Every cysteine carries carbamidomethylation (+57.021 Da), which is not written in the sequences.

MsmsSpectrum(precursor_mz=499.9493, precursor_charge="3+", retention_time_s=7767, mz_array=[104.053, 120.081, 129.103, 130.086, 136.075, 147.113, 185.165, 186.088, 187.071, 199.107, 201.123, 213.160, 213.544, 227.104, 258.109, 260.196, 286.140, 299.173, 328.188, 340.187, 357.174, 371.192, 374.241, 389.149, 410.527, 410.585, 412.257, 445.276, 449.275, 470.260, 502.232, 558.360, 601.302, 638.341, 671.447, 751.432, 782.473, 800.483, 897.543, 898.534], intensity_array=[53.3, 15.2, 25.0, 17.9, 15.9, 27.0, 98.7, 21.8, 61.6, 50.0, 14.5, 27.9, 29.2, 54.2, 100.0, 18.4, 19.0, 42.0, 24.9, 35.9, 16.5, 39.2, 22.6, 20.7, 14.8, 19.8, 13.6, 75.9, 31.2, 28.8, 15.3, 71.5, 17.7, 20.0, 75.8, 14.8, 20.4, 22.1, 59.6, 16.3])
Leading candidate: LVDAAMPELLANIK (99%)
Modified residues: none | Matched intensity: 83% | Bond coverage: 11 of 13 | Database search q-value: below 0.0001 | From protein: Malate dehydrogenase (DPMN_015917, A0A9D4S426) | Residues: 315-328 | Measured neutral mass: 1496.826 Da
Ions assigned: imm(M) (104.053), y_1-H2O (129.103), y_1-NH3 (130.086), y_1 (147.113), a_2 (185.165), internal-AN (186.088), internal-DA (187.071), internal-PE-CO (199.107), b_2 (213.160), internal-PE (227.104), internal-DAA (258.109), y_2 (260.196), internal-VDA (286.140), internal-LAN (299.173), b_3 (328.188), internal-PEL (340.187), y_3 (374.241), internal-DAAM (389.149), internal-LLAN (412.257), y_4 (445.276), y_8++ (449.275), b_5 (470.260), y_5 (558.360), b_6 (601.302), y_6 (671.447), y_7-H2O (782.473), y_7 (800.483), y_8 (897.543)

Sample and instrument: Species: Dreissena rostriformis bugensis. Experimental condition: material: digestive gland. The digest was prepared with trypsin. What were the spectra measured on? Q Exactive HF-X.